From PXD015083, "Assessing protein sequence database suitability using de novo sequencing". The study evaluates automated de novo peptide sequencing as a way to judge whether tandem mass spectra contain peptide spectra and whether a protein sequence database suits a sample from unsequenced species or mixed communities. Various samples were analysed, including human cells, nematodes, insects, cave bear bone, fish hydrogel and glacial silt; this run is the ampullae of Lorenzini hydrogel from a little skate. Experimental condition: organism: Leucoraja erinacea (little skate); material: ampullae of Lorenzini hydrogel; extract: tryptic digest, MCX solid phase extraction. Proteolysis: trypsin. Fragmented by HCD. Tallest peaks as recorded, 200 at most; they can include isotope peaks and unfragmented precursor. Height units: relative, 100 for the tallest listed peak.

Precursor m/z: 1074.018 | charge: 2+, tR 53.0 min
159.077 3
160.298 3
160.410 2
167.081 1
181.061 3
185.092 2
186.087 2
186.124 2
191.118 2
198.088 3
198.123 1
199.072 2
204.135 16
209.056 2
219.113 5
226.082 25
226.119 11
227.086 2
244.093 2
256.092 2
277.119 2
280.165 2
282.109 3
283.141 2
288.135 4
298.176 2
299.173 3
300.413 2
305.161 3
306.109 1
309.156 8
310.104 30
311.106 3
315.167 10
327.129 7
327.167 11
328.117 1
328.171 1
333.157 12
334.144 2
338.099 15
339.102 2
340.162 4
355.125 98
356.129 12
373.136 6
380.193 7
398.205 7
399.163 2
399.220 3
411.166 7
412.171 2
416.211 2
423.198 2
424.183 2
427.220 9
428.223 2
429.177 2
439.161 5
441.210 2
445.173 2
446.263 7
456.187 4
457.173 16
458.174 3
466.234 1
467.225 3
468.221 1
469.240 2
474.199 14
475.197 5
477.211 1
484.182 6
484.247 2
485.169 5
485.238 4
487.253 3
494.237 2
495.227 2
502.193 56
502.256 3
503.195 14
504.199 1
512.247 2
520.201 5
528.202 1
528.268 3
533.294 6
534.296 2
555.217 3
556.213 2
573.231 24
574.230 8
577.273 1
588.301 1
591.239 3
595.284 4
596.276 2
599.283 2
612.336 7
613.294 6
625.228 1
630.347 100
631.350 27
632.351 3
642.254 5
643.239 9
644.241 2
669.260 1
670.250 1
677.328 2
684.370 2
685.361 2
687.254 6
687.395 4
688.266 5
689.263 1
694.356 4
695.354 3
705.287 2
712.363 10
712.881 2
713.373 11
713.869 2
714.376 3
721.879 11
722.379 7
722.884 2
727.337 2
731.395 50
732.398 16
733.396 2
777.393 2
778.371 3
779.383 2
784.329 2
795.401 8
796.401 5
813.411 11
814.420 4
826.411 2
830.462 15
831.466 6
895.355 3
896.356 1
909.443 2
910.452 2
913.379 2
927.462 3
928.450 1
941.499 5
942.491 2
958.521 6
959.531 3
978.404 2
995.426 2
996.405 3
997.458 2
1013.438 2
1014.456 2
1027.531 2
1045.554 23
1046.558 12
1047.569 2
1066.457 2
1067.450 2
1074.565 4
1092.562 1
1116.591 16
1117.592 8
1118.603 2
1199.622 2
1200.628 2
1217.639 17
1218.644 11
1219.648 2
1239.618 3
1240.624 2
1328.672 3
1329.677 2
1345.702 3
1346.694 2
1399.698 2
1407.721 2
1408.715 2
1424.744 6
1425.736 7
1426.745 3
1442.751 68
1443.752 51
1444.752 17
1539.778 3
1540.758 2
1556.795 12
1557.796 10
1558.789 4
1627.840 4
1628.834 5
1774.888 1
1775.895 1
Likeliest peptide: (+57.02)-EGEFANPQTASQVTPSLEGK (40%)
Neutral mass: 2146.021 Da
Matched peaks: 159.077 -> a1; 167.081 -> PS-H2O internal; 185.092 -> PS internal; 186.087 -> AN internal; 186.124 -> y2-H2O; 191.118 -> FA-CO internal; 198.123 -> PQ-CO internal; 204.135 -> y2; 219.113 -> FA internal; 226.082 -> b2-H2O; 226.119 -> PQ internal; 227.086 -> b2-H2O M+1; 244.093 -> b2; 277.119 -> EF internal; 280.165 -> VTP-H2O internal; 283.141 -> ANP internal; 298.176 -> VTP internal; 309.156 -> PQT-H2O internal; 315.167 -> y3-H2O; 327.167 -> PQT internal; 328.171 -> PQT internal M+1; 333.157 -> FAN internal; 340.162 -> NPQ internal; 355.125 -> b3-H2O; 356.129 -> b3-H2O M+1; 373.136 -> b3; 398.205 -> PQTA internal; 416.211 -> SQVT internal; 427.220 -> PSLE internal; 428.223 -> PSLE internal M+1; 441.210 -> NPQT internal; 446.263 -> y4; 485.238 -> PQTAS internal; 502.193 -> b4-H2O; 503.195 -> b4-H2O M+1; 504.199 -> b4-H2O M+2; 520.201 -> b4; 533.294 -> y5; 534.296 -> y5 M+1; 573.231 -> b5-H2O; 574.230 -> b5-H2O M+1; 591.239 -> b5; 612.336 -> y6-H2O; 613.294 -> PQTASQ internal; 630.347 -> y6; 631.350 -> y6 M+1; 632.351 -> y6 M+2; 705.287 -> b6; 712.881 -> y14-H2O++; 721.879 -> y14++; 722.379 -> y14++ M+1; 722.884 -> y14++ M+2; 731.395 -> y7; 732.398 -> y7 M+1; 733.396 -> y7 M+2; 784.329 -> b7-H2O; 830.462 -> y8; 831.466 -> y8 M+1; 941.499 -> y9-NH3; 958.521 -> y9; 959.531 -> y9 M+1; 1013.438 -> b9-H2O; 1045.554 -> y10; 1046.558 -> y10 M+1; 1047.569 -> y10 M+2; 1116.591 -> y11; 1117.592 -> y11 M+1; 1118.603 -> y11 M+2; 1199.622 -> y12-H2O; 1200.628 -> y12-H2O M+1; 1217.639 -> y12; 1218.644 -> y12 M+1; 1219.648 -> y12 M+2; 1328.672 -> y13-NH3; 1329.677 -> y13-NH3 M+1; 1345.702 -> y13; 1346.694 -> y13 M+1; 1424.744 -> y14-H2O; 1425.736 -> y14-NH3; 1426.745 -> y14-NH3 M+1; 1442.751 -> y14; 1443.752 -> y14 M+1; 1444.752 -> y14 M+2; 1539.778 -> y15-NH3; 1556.795 -> y15; 1557.796 -> y15 M+1; 1558.789 -> y15 M+2; 1627.840 -> y16; 1628.834 -> y16 M+1; 1774.888 -> y17; 1775.895 -> y17 M+1